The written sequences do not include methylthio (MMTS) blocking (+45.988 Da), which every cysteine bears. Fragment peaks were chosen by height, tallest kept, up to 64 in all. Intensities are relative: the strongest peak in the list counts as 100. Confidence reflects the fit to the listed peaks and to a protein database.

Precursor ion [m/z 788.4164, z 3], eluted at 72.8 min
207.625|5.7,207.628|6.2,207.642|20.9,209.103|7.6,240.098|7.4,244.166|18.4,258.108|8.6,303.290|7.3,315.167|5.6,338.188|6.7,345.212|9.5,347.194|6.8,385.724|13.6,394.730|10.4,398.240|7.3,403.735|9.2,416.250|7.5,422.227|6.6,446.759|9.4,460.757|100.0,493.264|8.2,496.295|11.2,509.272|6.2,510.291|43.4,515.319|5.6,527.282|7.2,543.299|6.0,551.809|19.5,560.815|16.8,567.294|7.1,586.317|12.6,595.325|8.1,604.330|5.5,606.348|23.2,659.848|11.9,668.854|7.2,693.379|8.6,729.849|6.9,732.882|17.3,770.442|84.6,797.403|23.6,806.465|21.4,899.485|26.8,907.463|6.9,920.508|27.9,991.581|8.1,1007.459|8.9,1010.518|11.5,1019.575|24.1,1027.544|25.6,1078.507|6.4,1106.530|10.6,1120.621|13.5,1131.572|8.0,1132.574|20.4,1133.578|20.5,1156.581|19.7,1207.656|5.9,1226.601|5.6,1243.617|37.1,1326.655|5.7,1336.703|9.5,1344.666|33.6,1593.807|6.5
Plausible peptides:
1. RQHALSLNVTSEQEPSAVATPK: almost certain
PTMs: none | Matched intensity: 81% | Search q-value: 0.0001 | From protein: Protein ELYS (Ahctf1, Q8CJF7) | Order taken from the database: R1-H3, P15-A17, P21-K22
Annotation: y2 244.166, y3 345.212, y4 416.250, y5 515.319, y8 770.442, y8(2+) 385.724, y9 899.485, y10 1027.544, y11 1156.581, y12 1243.617, y13 1344.666, b3 422.227, b4 493.264, b5 606.348, b6 693.379, b6(2+) 347.194, b7 806.465, b7(2+) 403.735, b8 920.508, b8(2+) 460.757, b9 1019.575, b9(2+) 510.291, b10 1120.621, b10(2+) 560.815, b11 1207.656, b11(2+) 604.330, b12 1336.703, b12(2+) 668.854, b13(2+) 732.882, b14 1593.807, b14(2+) 797.403, y4-H2O 398.240, y10-NH3 1010.518, y12-NH3 1226.601, y13-H2O 1326.655, b6-H2O(2+) 338.188, b7-H2O(2+) 394.730, b10-H2O(2+) 551.809, b11-H2O(2+) 595.325, b12-H2O(2+) 659.848, a9 991.581, int. HA 209.103, int. EQ-H2O 240.098, int. EQ 258.108, int. SLN 315.167, int. PSAVAT 527.282

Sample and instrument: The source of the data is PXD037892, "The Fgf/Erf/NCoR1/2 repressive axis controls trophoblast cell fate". Origin (species): Mus musculus. Recorded for this sample: strain: TSGFP trophoblast stem cell line; material: trophoblast stem cells; genotype: Tbl1x-3xFlag overexpression; treatment: PD0325901; dose: 3 µM; extract: anti-FLAG co-immunoprecipitation of nuclear extract, on-bead digest; method: Q Exactive HF. Cleaved with trypsin. Peptide fragmentation: HCD.